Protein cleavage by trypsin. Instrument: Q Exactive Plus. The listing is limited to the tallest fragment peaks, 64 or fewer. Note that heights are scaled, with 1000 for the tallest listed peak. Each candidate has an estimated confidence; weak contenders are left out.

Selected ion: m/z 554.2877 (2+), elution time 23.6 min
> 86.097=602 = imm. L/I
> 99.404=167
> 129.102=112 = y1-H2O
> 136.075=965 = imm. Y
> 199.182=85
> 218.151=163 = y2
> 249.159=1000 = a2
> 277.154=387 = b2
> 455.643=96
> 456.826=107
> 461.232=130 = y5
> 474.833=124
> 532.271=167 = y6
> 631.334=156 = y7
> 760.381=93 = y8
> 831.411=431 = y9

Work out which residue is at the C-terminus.
K = lysine.

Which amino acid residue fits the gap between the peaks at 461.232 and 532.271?
It works out to 71.039, which fits alanine (A) (residue mass 71.037).

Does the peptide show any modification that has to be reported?
No.

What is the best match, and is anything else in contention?
YLAEVAAGDAK (very high)